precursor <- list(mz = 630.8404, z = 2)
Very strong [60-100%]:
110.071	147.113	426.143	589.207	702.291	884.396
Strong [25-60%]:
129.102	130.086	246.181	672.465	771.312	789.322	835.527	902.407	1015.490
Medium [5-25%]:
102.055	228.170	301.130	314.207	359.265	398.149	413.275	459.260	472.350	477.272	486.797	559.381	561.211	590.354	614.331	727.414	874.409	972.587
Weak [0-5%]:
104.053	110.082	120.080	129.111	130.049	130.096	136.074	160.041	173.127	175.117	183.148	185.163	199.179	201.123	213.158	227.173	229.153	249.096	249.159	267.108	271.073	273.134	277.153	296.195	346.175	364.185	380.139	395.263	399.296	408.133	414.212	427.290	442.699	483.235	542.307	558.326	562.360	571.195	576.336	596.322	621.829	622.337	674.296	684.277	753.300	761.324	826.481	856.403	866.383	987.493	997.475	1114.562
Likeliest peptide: [Formyl]-MEHYISLLVK (90%)
Mods: formylation on the N-terminus
Chemical formula: C58H93N13O16S
Calculated mass: 1259.6584 Da
Precursor mass error: +6.2 ppm
Explained intensity: 93%
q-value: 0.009
Protein match: Na(+)-translocating NADH-quinone reductase subunit E (nqrE, Q9X4Q7)
Protein positions: 1-10
Taxon: Vibrio cholerae
Observed mass: 1259.666 Da
Residues the ladder does not order: none
Assignments:
* 102.055 = Imm-E
* 104.053 = Imm-M
* 110.071 = Imm-H
* 129.102 = y1-H2O
* 130.086 = y1-NH3
* 136.074 = Imm-Y
* 147.113 = y1
* 160.041 = b1
* 173.127 = IS-CO internal
* 185.163 = LV-CO internal
* 199.179 = LL-CO internal
* 201.123 = IS internal
* 213.158 = LV internal
* 227.173 = LL internal
* 228.170 = y2-H2O
* 229.153 = y2-NH3
* 246.181 = y2
* 249.096 = EH-H2O internal
* 249.159 = YI-CO internal
* 267.108 = EH internal
* 271.073 = b2-H2O
* 273.134 = HY-CO internal
* 277.153 = YI internal
* 296.195 = ISL-H2O internal
* 301.130 = HY internal
* 314.207 = ISL internal
* 346.175 = YIS-H2O internal
* 359.265 = y3
* 364.185 = YIS internal
* 398.149 = a3
* 408.133 = b3-H2O
* 413.275 = SLLV internal
* 414.212 = HYI internal
* 426.143 = b3
* 427.290 = ISLL internal
* 442.699 = b7-H2O 2+
* 472.350 = y4
* 477.272 = YISL internal
* 486.797 = y8 2+
* 559.381 = y5
* 561.211 = a4
* 571.195 = b4-H2O
* 589.207 = b4
* 621.829 = prec-H2O 2+
* 672.465 = y6
* 674.296 = a5
* 684.277 = b5-H2O
* 702.291 = b5
* 761.324 = a6
* 771.312 = b6-H2O
* 789.322 = b6
* 835.527 = y7
* 874.409 = a7
* 884.396 = b7-H2O
* 902.407 = b7
* 972.587 = y8
* 987.493 = a8
* 997.475 = b8-H2O
* 1015.490 = b8
* 1114.562 = b9

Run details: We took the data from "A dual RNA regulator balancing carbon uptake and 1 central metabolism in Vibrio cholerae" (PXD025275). Taxon: Vibrio cholerae O1 biovar El Tor str. N16961. Anti-FLAG co-immunoprecipitation from mid-log LB cultures; SP3 cleanup, reduction, alkylation, trypsin digestion; nanoLC on Acclaim PepMap C18 (50 cm) coupled to Q Exactive Plus; Proteome Discoverer SequestHT search. Recorded for this sample: material: cell lysate immunoprecipitate; genotype: wild type with empty vector control; treatment: anti-FLAG pull-down; medium: LB; time: mid-log phase. Cleaved with trypsin. Instrument: Q Exactive Plus; fragmentation: HCD.